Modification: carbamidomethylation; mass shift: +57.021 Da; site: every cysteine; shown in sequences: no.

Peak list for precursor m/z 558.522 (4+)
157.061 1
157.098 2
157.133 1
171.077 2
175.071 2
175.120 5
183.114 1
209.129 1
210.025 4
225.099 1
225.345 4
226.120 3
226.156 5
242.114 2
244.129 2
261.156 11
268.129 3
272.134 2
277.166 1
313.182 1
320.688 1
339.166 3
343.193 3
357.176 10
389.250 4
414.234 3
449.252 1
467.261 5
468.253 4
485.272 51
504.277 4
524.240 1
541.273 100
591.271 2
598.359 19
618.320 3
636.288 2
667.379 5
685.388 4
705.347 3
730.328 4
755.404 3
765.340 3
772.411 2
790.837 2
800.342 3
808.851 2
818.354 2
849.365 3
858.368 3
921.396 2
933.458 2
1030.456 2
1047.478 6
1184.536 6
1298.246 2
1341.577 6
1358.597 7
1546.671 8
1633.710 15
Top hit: KPSTAISSTSSHNNNSNDKNK
Conf.: 99%
Alternative assignments: none in contention
PTMs: none
Calculated mass: 2230.0574 Da
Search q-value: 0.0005
Protein's organism: Saccharomyces cerevisiae
Precursor neutral mass: 2230.059 Da
Marked peaks: 485.272: b5, 598.359: b6, 1633.710: y15, 261.156: y2, 357.176: int PSTA, 1546.671: y14, 1358.597: y12, 1184.536: y10, 1341.577: y12-NH3, 1047.478: y9, 226.156: b2, 467.261: b5-H2O, 667.379: b7-H2O, 685.388: b7, 389.250: y3, 730.328: y13^2+, 468.253: b5-NH3, 504.277: y4, 618.320: y5, 705.347: y6, 414.234: b4, 343.193: b7^2+, 765.340: y14-NH3^2+, 755.404: b8-NH3, 244.129: y2-NH3, 808.851: y15-NH3^2+, 175.071: int SS, 772.411: b8, 1030.456: y9-NH3, 157.098: b3^2+, 636.288: y11^2+, 157.061: int SS-H2O, 524.240: y9^2+, 225.099: int SH, 209.129: b2-NH3, 313.182: b3

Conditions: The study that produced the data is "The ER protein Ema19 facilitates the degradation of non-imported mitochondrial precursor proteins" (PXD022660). The study's record names Chlamydomonas reinhardtii and Saccharomyces cerevisiae. Sample details: material: cell lysate; medium: full medium with 2% glucose; extract: GFP-Trap co-immunoprecipitation, on-bead tryptic digest. Protease for the digest: trypsin. MS used: Q Exactive HF. Note that fragments of known charge are reported as if singly charged.